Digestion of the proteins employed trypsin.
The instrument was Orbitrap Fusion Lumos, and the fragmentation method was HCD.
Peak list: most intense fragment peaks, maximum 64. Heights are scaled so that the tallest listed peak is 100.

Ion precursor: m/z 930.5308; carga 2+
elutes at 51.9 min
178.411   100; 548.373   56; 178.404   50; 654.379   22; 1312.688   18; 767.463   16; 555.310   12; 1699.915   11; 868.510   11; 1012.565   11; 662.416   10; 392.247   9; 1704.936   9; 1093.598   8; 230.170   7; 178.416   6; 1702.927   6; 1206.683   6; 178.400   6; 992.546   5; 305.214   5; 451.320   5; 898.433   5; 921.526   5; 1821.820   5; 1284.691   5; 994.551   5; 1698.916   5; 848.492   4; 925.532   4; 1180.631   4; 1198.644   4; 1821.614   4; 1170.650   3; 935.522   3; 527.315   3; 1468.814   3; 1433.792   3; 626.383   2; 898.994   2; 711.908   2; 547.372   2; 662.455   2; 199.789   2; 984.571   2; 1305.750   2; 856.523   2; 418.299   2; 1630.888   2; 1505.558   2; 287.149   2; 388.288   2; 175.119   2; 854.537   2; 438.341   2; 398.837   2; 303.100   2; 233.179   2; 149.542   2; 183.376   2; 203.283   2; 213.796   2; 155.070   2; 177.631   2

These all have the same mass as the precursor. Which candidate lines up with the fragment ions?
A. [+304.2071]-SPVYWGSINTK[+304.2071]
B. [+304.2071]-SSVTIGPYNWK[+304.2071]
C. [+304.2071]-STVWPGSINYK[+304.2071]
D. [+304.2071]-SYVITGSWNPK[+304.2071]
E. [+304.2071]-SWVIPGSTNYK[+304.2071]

D; [+304.2071]-SYVITGSWNPK[+304.2071]. Matched ions (b and y): 5 for A, 3 for B, 3 for C, 19 for D and 3 for E.

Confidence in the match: near certain, 99%
Assigned peaks: 305.214 -> intact tag; 392.247 -> b(1); 451.320 -> y(1); 527.315 -> a(2); 548.373 -> y(2); 555.310 -> b(2); 626.383 -> a(3); 654.379 -> b(3); 662.416 -> y(3); 767.463 -> b(4); 848.492 -> y(4); 868.510 -> b(5); 921.526 -> precursor-18(2+); 925.532 -> b(6); 935.522 -> y(5); 984.571 -> a(7); 992.546 -> y(6); 994.551 -> b(7)-18; 1012.565 -> b(7); 1093.598 -> y(7); 1170.650 -> a(8); 1180.631 -> b(8)-18; 1198.644 -> b(8); 1206.683 -> y(8); 1284.691 -> a(9); 1305.750 -> y(9); 1312.688 -> b(9); 1468.814 -> y(10)